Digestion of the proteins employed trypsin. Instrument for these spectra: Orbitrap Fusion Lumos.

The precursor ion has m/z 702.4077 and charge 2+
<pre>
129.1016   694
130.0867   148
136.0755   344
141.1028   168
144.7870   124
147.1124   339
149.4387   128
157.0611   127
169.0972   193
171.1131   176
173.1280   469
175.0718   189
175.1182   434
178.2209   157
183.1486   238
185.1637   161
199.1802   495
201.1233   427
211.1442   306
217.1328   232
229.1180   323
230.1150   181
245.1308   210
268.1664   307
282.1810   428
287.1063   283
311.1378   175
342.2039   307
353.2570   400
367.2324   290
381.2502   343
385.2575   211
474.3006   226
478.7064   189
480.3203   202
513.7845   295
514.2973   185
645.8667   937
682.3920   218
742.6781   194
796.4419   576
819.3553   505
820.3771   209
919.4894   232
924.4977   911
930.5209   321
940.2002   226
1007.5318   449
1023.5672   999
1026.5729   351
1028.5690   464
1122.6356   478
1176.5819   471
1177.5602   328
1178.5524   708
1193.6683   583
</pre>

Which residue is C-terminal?
The residue is arginine (R).

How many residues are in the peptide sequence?
The peptide is 13 residues long.

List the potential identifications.
LPAVVQNAHSLVR
Confidence: 0.99
Not ruled out: none close

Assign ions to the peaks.
y1 = 175.1182, y4 = 474.3006, y6 = 682.3920, y7 = 796.4419, y8 = 924.4977, y9 = 1023.5672, y10 = 1122.6356, y11 = 1193.6683, y12^2+ = 645.8667, b2 = 211.1442, b3 = 282.1810, b4 = 381.2502, b5 = 480.3203, b9 = 930.5209, a2 = 183.1486, a4 = 353.2570, internal PAV = 268.1664, internal PAVV = 367.2324

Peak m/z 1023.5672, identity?
mz=1023.5672; ion=y9; description=the last 9 residues (VQNAHSLVR), charge 1+

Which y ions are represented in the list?
y1, y4, y6, y7, y8, y9, y10, y11 and y12.

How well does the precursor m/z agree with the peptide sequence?
We calculate m/z 702.4095, so the error is -2.6 ppm.

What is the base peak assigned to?
At m/z 1023.5672 the ion is y9, which denotes the last 9 residues (VQNAHSLVR), charge 1+.